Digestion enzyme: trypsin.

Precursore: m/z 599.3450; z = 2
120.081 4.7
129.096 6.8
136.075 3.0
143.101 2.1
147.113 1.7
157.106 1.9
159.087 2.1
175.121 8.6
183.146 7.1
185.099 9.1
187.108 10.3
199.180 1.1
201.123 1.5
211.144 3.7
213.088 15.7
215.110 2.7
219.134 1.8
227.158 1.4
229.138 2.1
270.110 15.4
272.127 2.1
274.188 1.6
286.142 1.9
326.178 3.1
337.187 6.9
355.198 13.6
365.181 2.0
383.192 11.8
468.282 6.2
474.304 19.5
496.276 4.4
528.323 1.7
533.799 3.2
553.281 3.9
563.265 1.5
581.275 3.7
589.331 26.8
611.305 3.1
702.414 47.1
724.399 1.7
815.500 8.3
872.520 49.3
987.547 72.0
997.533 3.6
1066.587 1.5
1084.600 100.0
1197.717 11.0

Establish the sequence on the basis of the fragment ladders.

Converting the precursor at m/z 599.3450 (2+) to neutral mass gives 1196.675 Da.

y series read C-terminus first; origin at water plus a proton (19.018):
y1 175.121: +156.103 = R
y2 274.188: +99.067 = V
y4 474.304: +200.116 = possibly L/I + S, or T + V
y5 589.331: +115.027 = D
y6 702.414: +113.083 = L/I
y7 815.500: +113.086 = L/I
y8 872.520: +57.020 = G
y9 987.547: +115.027 = D
y10 1084.600: +97.053 = P
From the last y ion to the intact peptide (MH+): 113.08 = L/I

The b series is read from the N-terminus and starts from a proton (1.007):
b2 211.144: +210.137 = possibly L/I + P
b4 383.192: +172.048 = possibly D + G
b5 496.276: +113.084 = L/I

From these steps alone: LPDGLLD{200.116}VR. Any L could be I.

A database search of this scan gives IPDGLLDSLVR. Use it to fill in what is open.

- SL: calculated 200.116, observed 200.116
Calculated mass 1196.676 Da; observed 1196.675 Da.

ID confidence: 0.99
Peaks accounted for:
175.121  y1+
201.123  SL internal
211.144  b2+
213.088  PD internal
270.110  PDG internal
274.188  y2+
286.142  DGL internal
355.198  a4+
365.181  b4-H2O+
383.192  b4+
468.282  a5+
474.304  y4+
496.276  b5+
533.799  y10-H2O++
589.331  y5+
611.305  PDGLLD internal
702.414  y6+
815.500  y7+
872.520  y8+
987.547  y9+
1066.587  y10-H2O+
1084.600  y10+